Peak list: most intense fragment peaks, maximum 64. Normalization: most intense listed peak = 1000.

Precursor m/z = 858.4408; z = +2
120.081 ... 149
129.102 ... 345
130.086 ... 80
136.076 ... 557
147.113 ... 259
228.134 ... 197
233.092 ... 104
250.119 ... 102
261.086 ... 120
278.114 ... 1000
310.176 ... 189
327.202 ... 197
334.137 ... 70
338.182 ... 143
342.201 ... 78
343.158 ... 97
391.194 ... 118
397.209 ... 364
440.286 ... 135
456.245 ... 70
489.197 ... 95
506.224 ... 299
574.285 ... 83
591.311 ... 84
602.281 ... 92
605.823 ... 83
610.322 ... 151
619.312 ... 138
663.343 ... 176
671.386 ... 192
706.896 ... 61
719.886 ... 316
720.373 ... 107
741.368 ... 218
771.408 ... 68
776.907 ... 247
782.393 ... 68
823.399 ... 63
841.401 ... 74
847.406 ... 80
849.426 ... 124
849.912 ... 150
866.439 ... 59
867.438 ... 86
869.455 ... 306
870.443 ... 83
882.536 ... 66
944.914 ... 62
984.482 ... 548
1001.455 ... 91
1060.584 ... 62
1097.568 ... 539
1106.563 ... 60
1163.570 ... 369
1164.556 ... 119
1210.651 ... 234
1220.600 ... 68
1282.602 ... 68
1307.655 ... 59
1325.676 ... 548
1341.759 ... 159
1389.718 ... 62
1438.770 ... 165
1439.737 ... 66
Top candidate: YNIDLLDKMNVSYK [99%]
Mods: none; Formula: C77H122N18O24S; Matched intensity: 72%; Bond coverage: 13 of 13; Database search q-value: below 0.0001; Protein match: ABC transporter ATPase (Celly_2606, F0R9S8)
Interpreted peaks:
y1-18: 129.102
y1-17: 130.086
imm(Y): 136.076
y1: 147.113
int NI: 228.134
a2: 250.119
b2-17: 261.086
b2: 278.114
y2: 310.176
int IDL: 342.201
b3: 391.194
y3: 397.209
int NIDL: 456.245
b4-17: 489.197
b4: 506.224
a5: 591.311
b5-17: 602.281
y10^2: 605.823
y5: 610.322
b5: 619.312
y11^2: 663.343
y12^2: 719.886
y6: 741.368
y13^2: 776.907
p-18^2: 849.426
y7: 869.455
y8: 984.482
y9: 1097.568
b9: 1106.563
y10: 1210.651
b10: 1220.600
y11-18: 1307.655
y11: 1325.676
y12: 1438.770

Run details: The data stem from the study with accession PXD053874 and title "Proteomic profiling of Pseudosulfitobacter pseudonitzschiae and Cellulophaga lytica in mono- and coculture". Species listed for the study: Cellulophaga lytica and Pseudosulfitobacter pseudonitzschiae. The sample: material: cells from agar colonies; medium: RMAR agar (1.2% agar). Proteolysis was carried out with trypsin. Recorded with HCD fragmentation (instrument: Orbitrap Exploris 480).